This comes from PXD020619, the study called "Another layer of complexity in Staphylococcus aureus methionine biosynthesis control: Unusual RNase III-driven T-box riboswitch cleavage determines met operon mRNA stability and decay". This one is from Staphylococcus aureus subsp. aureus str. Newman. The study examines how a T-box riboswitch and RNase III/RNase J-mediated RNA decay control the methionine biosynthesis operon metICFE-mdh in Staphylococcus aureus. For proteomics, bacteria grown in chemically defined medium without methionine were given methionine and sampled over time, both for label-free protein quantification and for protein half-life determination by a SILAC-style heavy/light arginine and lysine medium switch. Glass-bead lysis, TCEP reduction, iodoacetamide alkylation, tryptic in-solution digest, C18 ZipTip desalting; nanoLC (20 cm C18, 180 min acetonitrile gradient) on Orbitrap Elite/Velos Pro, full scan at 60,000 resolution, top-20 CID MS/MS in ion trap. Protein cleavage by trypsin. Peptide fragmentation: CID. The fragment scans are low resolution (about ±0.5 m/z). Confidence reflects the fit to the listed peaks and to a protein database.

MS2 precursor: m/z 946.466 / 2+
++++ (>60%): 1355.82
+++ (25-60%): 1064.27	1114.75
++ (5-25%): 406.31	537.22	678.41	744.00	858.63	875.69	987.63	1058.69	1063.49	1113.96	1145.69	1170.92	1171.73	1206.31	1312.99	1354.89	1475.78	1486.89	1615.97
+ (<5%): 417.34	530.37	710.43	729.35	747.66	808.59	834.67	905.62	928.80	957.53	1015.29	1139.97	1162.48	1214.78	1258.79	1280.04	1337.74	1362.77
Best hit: IYEMPLSAEEQALFDK[Label:13C(6)15N(2)] (almost certain)
Modifications: a heavy SILAC label on K16
Molecular formula: C79[13C]6H130N16[15N]2O28S
Theoretical neutral mass: 1890.9165 Da
Share of listed intensity explained: 57%
Source protein: L-lactate dehydrogenase 2 (ldh2, A6QK89)
Protein positions: 286-301
Order not fixed by the main ion series: I1-Y2, E10-A12, F14-K16
Interpreted peaks: 406.31 = b3, 417.34 = y3, 530.37 = y4, 537.22 = b4, 678.41 = y12++, 744.00 = y13++, 747.66 = b6, 808.59 = y14++, 834.67 = b7, 858.63 = y7, 905.62 = b8, 987.63 = y8, 1058.69 = y9, 1145.69 = y10, 1258.79 = y11, 1337.74 = y12-H2O, 1355.82 = y12, 1362.77 = b12, 1475.78 = b13, 1486.89 = y13, 1615.97 = y14